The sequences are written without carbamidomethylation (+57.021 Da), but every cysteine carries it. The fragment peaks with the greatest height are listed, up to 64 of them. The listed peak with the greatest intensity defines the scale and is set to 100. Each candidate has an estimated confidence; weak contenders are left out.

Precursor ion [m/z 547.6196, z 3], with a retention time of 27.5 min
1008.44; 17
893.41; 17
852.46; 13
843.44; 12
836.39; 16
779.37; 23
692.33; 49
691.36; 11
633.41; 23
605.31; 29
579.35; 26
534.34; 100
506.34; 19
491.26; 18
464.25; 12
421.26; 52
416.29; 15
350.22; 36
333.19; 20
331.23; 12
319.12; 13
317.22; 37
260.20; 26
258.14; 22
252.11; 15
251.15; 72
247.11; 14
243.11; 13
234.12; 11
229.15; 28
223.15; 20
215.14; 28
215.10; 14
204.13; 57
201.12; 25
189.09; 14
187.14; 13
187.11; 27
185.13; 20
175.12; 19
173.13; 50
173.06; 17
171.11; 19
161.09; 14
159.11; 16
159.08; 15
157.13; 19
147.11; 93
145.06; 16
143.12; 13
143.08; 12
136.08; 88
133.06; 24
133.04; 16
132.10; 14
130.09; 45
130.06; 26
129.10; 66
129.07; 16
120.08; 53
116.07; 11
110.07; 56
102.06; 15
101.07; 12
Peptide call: LHVALVDGGSSNCALK
Probability correct: 99%
Alternatives: none in contention
Calculated monoisotopic mass: 1639.8352 Da
Precursor error: +1.1 ppm
Explained intensity: 52%
Cleavages seen: 13 of 15
Precursor neutral mass: 1639.837 Da
Order not fixed by the main ion series: L1-H2
Peaks accounted for: 110.07 Imm-H, 129.10 y1-H2O, 130.09 y1-NH3, 133.04 Imm-C(cam), 143.12 internal VA-CO, 145.06 internal GS, 147.11 y1, 157.13 internal AL-CO, 171.11 internal VA, 173.06 internal DG, 185.13 internal AL, 187.11 internal VD-CO, 215.10 internal VD, 223.15 a2, 251.15 b2, 260.20 y2, 331.23 y3, 350.22 b3, 421.26 b4, 491.26 y4, 506.34 a5, 534.34 b5, 605.31 y5, 633.41 b6, 779.37 y7, 836.39 y8, 893.41 y9, 1008.44 y10

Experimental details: Taxon: Arabidopsis thaliana. Conditions of this sample: material: anthers; time: flower stage 12-15; genotype: wild type; extract: anti-FLAG immunoprecipitation. Enzyme used for proteolysis: trypsin. Run on LTQ, fragmented with HCD.